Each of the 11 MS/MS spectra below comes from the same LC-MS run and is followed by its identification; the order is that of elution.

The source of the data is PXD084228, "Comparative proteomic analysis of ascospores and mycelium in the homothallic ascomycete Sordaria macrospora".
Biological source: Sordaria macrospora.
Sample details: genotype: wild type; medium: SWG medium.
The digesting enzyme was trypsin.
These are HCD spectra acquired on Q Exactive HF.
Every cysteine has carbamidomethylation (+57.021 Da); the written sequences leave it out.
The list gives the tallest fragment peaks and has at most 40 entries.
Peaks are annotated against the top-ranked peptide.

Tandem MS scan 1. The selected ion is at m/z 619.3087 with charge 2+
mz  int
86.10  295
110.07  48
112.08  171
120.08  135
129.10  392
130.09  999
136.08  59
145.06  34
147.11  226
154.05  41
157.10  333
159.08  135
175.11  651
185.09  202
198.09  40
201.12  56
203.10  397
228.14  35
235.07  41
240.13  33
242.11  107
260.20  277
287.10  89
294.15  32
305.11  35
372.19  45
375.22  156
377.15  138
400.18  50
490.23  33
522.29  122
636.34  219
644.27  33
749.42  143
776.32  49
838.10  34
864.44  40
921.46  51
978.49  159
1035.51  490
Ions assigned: y_1-17 = 130.09, a_2 = 175.11, y_10 = 1035.51, b_2 = 203.10, y_1-18 = 129.10, L/I immonium = 86.10, y_2 = 260.20, y_1 = 147.11, y_5 = 636.34, b_2-18 = 185.09, y_9 = 978.49, y_3 = 375.22, y_6 = 749.42, int(NFD) = 377.15, int(TG) = 159.08, F immonium = 120.08, y_4 = 522.29, b_3-18 = 242.11, int(GGGD) = 287.10, y_8 = 921.46, int(GDIN) = 400.18, y_7 = 864.44, int(IN) = 228.14, int(DINF) = 490.23
Sequence: TTGGGDINFDIK
Assignment confidence: confident, 99%

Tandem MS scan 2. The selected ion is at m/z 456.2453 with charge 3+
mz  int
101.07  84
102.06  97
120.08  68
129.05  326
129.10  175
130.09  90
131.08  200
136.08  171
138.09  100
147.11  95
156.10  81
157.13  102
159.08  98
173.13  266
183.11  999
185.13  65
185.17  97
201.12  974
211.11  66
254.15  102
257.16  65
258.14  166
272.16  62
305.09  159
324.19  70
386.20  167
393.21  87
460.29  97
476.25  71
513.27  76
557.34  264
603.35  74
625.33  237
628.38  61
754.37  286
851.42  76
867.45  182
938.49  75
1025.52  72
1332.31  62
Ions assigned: a_2 = 201.12, y_6 = 754.37, int(SA-28) = 131.08, y_7 = 867.45, y_1-18 = 129.10, y_3-17 = 386.20, y_2-17 = 258.14, int(AL-28) = 157.13, int(LSA-18) = 254.15, y_2^2+ = 138.09, int(SA) = 159.08, a_1 = 102.06, y_1 = 147.11, y_1-17 = 130.09, Q immonium = 101.07, y_9^2+ = 513.27, b_8 = 851.42, y_8 = 938.49, y_5 = 603.35, y_9 = 1025.52, b_3-18 = 324.19, b_2-18 = 211.11, int(AL) = 185.13, y_2-18 = 257.16, int(LSA) = 272.16
Sequence: EVLSALESIQQK, carrying a sodium ion in place of a proton (+21.982 Da) at an undetermined site
Assignment confidence: probable, 90%

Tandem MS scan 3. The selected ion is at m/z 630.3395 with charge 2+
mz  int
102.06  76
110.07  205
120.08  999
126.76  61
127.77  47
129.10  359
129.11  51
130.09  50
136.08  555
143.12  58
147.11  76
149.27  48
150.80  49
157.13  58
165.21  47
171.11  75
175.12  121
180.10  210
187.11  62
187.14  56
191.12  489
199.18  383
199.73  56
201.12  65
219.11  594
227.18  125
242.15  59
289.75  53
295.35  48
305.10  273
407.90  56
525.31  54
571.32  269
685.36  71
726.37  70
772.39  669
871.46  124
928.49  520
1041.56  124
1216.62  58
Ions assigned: F immonium = 120.08, y_7 = 772.39, b_2 = 219.11, y_9 = 928.49, a_2 = 191.12, y_5 = 571.32, y_8 = 871.46, y_10 = 1041.56, y_1 = 175.12, int(LG) = 171.11, y_6 = 685.36, int(VS) = 187.11, int(ALG) = 242.15, int(LG-28) = 143.12, R immonium = 129.11
Sequence: FALGVSNPS[+27.9949]ALR
Assignment confidence: probable, 85%

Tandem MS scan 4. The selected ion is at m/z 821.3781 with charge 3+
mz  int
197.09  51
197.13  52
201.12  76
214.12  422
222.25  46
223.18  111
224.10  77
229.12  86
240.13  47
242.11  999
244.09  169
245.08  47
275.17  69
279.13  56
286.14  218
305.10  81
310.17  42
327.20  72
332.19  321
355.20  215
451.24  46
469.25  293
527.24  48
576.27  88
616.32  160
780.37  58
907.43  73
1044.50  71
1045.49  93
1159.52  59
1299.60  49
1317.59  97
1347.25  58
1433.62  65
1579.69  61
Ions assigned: b_2 = 242.11, a_2 = 214.12, y_4 = 332.19, y_5 = 469.25, int(LDG) = 286.14, b_3 = 355.20, int(NE) = 244.09, y_6 = 616.32, y_12 = 1317.59, int(LD) = 229.12, b_2-18 = 224.10, y_2-17 = 201.12, y_8 = 907.43, a_3 = 327.20, y_9 = 1044.50, y_3 = 275.17, y_14 = 1579.69, y_10 = 1159.52, y_12-18 = 1299.60, b_5 = 527.24
Sequence: [+27.9949]-NVLDGLNEFDGTDHQYFHGGAK
Assignment confidence: probable, 85%

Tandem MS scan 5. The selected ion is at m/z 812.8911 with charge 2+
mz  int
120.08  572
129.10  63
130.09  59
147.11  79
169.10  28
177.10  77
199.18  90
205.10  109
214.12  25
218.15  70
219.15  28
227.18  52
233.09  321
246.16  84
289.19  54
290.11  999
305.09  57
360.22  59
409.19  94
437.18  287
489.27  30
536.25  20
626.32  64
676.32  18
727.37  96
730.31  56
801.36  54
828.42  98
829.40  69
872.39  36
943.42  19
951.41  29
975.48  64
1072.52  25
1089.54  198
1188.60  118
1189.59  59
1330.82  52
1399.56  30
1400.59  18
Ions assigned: b_3 = 290.11, F immonium = 120.08, b_2 = 233.09, b_4 = 437.18, y_10 = 1089.54, y_11 = 1188.60, a_2 = 205.10, y_8 = 828.42, y_7 = 727.37, a_4 = 409.19, y_1 = 147.11, y_2 = 218.15, y_6 = 626.32, y_9 = 975.48, y_1-18 = 129.10, y_4 = 360.22, y_1-17 = 130.09, y_3 = 289.19, y_5 = 489.27, int(VN) = 214.12, b_5 = 536.25
Sequence: [+27.9949]-GFGFVNFTTHEAAAK
Assignment confidence: probable, 90%

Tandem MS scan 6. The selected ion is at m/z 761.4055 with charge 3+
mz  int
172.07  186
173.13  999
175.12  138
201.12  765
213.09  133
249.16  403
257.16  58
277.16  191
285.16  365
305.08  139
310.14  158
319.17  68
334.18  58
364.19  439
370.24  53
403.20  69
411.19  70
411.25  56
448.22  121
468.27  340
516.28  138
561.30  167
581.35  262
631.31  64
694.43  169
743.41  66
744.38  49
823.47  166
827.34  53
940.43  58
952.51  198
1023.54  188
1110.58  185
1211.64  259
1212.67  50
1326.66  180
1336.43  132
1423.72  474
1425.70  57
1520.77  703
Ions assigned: a_2 = 173.13, b_2 = 201.12, y_14 = 1520.77, y_13 = 1423.72, b_3 = 364.19, int(YL-28) = 249.16, int(LGN) = 285.16, y_4 = 468.27, y_5 = 581.35, y_11 = 1211.64, y_8 = 952.51, int(YL) = 277.16, y_9 = 1023.54, int(GN) = 172.07, y_10 = 1110.58, y_12 = 1326.66, y_6 = 694.43, y_7 = 823.47, int(PPD) = 310.14, b_5-18 = 516.28, y_1 = 175.12, int(PD) = 213.09, int(YLGN) = 448.22, int(PPDT) = 411.19, b_7-18 = 743.41, b_6-17 = 631.31, int(YLG) = 334.18, y_2-17 = 257.16, y_3 = 411.25, b_7-17 = 744.38
Sequence: TVYLGNIPPDTSAEEILGHVR picked at isotope +1
Assignment confidence: confident, 99%

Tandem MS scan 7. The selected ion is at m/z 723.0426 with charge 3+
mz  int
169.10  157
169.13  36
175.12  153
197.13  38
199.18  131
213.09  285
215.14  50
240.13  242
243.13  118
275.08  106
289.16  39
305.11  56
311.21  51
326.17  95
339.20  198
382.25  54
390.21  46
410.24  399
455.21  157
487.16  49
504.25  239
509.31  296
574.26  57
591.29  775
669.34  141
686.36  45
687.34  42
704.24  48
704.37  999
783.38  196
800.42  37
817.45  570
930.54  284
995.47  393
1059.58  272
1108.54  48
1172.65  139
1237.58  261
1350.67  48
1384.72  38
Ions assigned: y_6 = 704.37, y_5 = 591.29, y_7 = 817.45, b_5 = 410.24, b_10 = 995.47, b_6 = 509.31, int(PD) = 213.09, y_8 = 930.54, y_9 = 1059.58, b_12 = 1237.58, b_3 = 240.13, y_4 = 504.25, b_4 = 339.20, b_8 = 783.38, int(PDIE) = 455.21, b_2 = 169.10, y_1 = 175.12, b_7 = 669.34, y_10 = 1172.65, int(IE) = 243.13, int(CN) = 275.08, int(PDI) = 326.17, y_5-17 = 574.26, a_5 = 382.25, a_4 = 311.21, int(IE-28) = 215.14, int(CNPD) = 487.16, b_13 = 1350.67, b_11 = 1108.54, y_3 = 390.21, y_6-18 = 686.36, y_6-17 = 687.34, y_2 = 289.16, y_7-17 = 800.42
Sequence: PAAVAVCNPDIELLISNTNR
Assignment confidence: confident, 99%

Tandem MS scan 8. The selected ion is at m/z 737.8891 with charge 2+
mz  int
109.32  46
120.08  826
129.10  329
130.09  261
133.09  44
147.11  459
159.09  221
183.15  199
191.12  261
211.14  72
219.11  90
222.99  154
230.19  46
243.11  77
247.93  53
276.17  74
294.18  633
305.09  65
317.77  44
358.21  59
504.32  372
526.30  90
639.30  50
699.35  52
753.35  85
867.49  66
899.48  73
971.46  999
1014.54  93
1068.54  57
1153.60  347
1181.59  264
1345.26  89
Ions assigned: b_8 = 971.46, F immonium = 120.08, y_2 = 294.18, y_1 = 147.11, y_4 = 504.32, a_10 = 1153.60, y_1-18 = 129.10, b_10 = 1181.59, y_1-17 = 130.09, a_2 = 191.12, int(PI-28) = 183.15, b_2 = 219.11, int(NQ) = 243.11, y_2-18 = 276.17, int(PI) = 211.14, y_7 = 867.49, int(PIF) = 358.21
Sequence: AFNQFILDPIFK with a sodium ion in place of a proton (+21.982 Da); the site is not settled
Assignment confidence: probable, 90%

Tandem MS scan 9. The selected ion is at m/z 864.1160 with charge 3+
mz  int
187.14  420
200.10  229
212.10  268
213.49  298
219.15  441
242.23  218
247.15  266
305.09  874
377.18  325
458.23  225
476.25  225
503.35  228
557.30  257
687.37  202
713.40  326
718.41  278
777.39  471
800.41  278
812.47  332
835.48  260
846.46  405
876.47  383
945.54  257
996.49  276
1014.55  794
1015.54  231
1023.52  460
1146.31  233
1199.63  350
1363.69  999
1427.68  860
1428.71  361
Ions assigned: y_12 = 1427.68, y_6 = 777.39, y_8 = 1023.52, a_2 = 219.15, y_7 = 876.47, y_7-64 = 812.47, y_6-64 = 713.40, int(QTF) = 377.18, b_2 = 247.15, b_7 = 835.48, b_4-18 = 458.23, b_4 = 476.25
Sequence: FVQTFVLAQQPSGYFVLNDM[+15.9949]LR picked at isotope +1
Assignment confidence: probable, 90%

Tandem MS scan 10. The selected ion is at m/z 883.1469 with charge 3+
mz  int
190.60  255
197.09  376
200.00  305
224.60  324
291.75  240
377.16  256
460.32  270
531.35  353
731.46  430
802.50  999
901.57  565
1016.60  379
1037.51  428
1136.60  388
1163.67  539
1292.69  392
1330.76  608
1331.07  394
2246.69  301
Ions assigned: y_8 = 802.50, y_9 = 901.57, y_11 = 1163.67, y_7 = 731.46, b_10 = 1037.51, y_12 = 1292.69, b_11 = 1136.60, y_10 = 1016.60, b_2-17 = 197.09, y_5 = 531.35, y_4 = 460.32
Sequence: VNN[+0.9840]GKPPSLEVFAEFDVATVASLLK picked at isotope +1
Assignment confidence: probable, 85%
Next best: VN[+0.9840]NGKPPSLEVFAEFDVATVASLLK picked at isotope +1 [unlikely, 5%]

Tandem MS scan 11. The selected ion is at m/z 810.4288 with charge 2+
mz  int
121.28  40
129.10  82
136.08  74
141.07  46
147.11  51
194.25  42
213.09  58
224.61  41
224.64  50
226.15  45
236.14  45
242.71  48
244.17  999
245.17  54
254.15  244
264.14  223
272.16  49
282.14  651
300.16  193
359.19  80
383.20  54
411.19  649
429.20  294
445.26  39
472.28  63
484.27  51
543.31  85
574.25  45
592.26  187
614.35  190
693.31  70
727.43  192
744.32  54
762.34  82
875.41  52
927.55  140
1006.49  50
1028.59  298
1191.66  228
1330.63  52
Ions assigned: y_2 = 244.17, b_3-18 = 282.14, b_4-18 = 411.19, y_10 = 1028.59, b_4 = 429.20, y_11 = 1191.66, b_3 = 300.16, y_7 = 727.43, y_6 = 614.35, b_5 = 592.26, y_9 = 927.55, y_5 = 543.31, y_1-18 = 129.10, b_7-18 = 762.34, y_3 = 359.19, Y immonium = 136.08, b_6 = 693.31, y_4 = 472.28, int(DP) = 213.09, b_8-18 = 875.41, y_1 = 147.11, a_3 = 272.16, y_2-18 = 226.15, b_5-18 = 574.25
Sequence: [+27.9949]-LGTEYTSLIAALDPK
Assignment confidence: probable, 90%